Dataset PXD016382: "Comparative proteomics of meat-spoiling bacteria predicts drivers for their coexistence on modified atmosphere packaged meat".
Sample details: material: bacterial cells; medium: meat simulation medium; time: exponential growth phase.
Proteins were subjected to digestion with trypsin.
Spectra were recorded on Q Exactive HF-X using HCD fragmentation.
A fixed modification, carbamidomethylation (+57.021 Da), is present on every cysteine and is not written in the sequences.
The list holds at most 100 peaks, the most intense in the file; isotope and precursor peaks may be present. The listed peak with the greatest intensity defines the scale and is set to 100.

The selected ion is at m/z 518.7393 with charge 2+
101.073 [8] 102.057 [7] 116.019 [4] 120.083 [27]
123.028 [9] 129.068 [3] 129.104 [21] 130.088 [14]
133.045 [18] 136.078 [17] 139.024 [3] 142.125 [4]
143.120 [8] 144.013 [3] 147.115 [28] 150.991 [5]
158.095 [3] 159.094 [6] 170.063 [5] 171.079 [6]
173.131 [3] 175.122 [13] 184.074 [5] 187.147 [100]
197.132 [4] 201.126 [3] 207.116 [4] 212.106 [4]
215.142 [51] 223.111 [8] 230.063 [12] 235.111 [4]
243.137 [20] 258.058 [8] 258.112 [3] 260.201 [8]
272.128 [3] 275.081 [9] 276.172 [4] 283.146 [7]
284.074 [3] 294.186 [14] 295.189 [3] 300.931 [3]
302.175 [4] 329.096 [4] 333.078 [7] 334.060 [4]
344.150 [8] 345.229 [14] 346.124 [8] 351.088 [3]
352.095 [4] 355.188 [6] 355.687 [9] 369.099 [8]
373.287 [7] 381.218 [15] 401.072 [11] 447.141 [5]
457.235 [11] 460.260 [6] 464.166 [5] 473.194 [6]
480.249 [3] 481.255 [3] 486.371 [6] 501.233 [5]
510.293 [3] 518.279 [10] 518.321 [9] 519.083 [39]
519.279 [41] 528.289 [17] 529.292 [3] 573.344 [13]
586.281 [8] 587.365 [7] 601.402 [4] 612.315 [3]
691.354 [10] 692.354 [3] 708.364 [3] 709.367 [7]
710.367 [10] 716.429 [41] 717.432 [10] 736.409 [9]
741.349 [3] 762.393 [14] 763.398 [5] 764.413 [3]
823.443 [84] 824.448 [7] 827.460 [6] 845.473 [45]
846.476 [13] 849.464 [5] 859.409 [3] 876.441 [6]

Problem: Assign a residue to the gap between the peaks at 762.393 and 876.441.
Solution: The observed gap, 114.048, agrees with the residue mass of asparagine (N), 114.043.

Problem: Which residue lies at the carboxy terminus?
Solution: Lysine, written K.

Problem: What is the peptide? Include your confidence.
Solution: CNAYFSFK
Chance of being right: 99%
Other candidates: none found

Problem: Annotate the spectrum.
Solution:
y1 147.115
y2 294.186
y3 381.218
y4 528.289
y5 691.354
y6 762.393
y7 876.441
b3 346.124
y1-H2O 129.104
y1-NH3 130.088
y2-H2O 276.172
y7-NH3 859.409
b2-NH3 258.058
b3-NH3 329.096
a1 133.045
Imm-F 120.083
Imm-Y 136.078
y2 isotope 295.189
y4 isotope 529.292
y5 isotope 692.354
y6 isotope 763.398
Further peaks fit a co-eluting peptide: TISYLDAVR [z=2] - y1 175.122, b2 215.142, b3 302.175, y3 345.229, y4 460.260, y5 573.344, y6 736.409, y7 823.443